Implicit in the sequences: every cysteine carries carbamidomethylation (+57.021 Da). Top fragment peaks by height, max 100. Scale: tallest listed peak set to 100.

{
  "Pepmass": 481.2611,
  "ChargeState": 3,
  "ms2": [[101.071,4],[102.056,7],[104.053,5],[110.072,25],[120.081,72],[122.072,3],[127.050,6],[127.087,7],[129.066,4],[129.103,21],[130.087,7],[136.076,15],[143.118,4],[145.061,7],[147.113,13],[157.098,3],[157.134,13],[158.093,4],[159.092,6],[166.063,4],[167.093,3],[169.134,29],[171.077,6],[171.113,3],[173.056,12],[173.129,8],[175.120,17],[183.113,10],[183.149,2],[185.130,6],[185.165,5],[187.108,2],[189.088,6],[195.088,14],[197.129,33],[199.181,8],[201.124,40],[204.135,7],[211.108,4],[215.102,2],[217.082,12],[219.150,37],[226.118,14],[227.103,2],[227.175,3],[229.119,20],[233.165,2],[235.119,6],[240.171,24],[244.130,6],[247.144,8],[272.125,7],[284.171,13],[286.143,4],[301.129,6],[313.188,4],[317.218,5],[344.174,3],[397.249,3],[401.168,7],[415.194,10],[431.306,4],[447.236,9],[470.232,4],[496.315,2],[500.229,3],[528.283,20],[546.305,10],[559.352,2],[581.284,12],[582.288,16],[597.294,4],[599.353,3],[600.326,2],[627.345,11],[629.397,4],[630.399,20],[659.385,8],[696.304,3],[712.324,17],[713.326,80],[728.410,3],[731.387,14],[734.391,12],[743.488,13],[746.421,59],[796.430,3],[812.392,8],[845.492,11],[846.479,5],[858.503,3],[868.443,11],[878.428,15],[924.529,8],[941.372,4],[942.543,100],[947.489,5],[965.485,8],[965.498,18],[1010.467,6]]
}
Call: DGVEVPVSLVYHK [almost certain, 99%]
Modifications: none
Formula: C66H104N16O20
Precursor mass error: +0.1 ppm
Share of listed intensity explained: 31%
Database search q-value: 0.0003
Order not fixed by the main ion series: D1-G2
Annotation:
* 942.543 = y8+
* 746.421 = y6+
* 110.072 = imm. H
* 129.103 = y1-H2O+
* 136.076 = imm. Y
* 284.171 = y2+
* 147.113 = y1+
* 173.056 = b2+
* 845.492 = y7+
* 546.305 = y4+
* 447.236 = y3+
* 924.529 = y8-H2O+
* 659.385 = y5+
* 401.168 = b4+
* 102.056 = imm. E
* 272.125 = b3+
* 130.087 = y1-NH3+
* 145.061 = a2+
* 244.130 = a3+
* 286.143 = GVE internal
* 597.294 = b6+
* 397.249 = PVSL internal
* 728.410 = y6-H2O+
* 496.315 = PVSLV internal

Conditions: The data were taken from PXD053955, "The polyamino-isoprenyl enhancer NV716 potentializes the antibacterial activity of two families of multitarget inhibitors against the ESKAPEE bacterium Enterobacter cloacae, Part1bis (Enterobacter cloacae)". This one is from Enterobacter cloacae. Sample details: strain: ATCC 23355; material: cell lysate; extract: streptavidin enrichment of click-labelled proteins. Enzyme used for proteolysis: trypsin. Measured on Q Exactive Plus. Processing: isotope clusters collapsed and converted to charge 1; other peaks left as measured.